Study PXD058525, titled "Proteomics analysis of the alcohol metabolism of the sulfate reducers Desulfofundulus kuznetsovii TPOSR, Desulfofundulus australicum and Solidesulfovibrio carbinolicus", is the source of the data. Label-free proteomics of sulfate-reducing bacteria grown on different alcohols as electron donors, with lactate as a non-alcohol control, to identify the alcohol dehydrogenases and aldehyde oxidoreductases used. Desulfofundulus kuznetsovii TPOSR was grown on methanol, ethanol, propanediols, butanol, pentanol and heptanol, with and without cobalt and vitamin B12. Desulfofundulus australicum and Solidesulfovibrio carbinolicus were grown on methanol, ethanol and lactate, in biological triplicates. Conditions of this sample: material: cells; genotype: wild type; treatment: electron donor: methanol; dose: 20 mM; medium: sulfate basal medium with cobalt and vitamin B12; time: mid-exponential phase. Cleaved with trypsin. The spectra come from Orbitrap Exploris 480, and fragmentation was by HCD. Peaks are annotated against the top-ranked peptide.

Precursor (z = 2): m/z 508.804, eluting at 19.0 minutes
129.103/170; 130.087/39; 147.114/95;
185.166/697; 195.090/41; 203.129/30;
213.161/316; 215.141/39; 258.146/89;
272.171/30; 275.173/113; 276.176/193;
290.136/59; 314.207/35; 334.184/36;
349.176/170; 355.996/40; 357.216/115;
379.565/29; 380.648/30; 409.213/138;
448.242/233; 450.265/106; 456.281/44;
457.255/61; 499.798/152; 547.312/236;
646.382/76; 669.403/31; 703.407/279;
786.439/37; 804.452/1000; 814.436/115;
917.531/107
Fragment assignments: y1-H2O+ at 129.103; y1-NH3+ at 130.087; y1+ at 147.114; a2+ at 185.166; b2+ at 213.161; internal-LT at 215.141; internal-TGV at 258.146; b3+ at 314.207; y3+ at 349.176; internal-TGVV at 357.216; y4+ at 448.242; y9-H2O++ at 450.265; prec-H2O++ at 499.798; y5+ at 547.312; y6+ at 646.382; y7+ at 703.407; y8-H2O+ at 786.439; y8+ at 804.452; y9+ at 917.531
Proposed peptide: VLTGVVVSDK
Est. probability: 99%
Modified residues: none; Elemental formula: C45H81N11O15; Monoisotopic mass: 1015.5914 Da; Protein: Small ribosomal subunit protein uS17 (rpsQ, A0A4P6HP26); Location: 10-19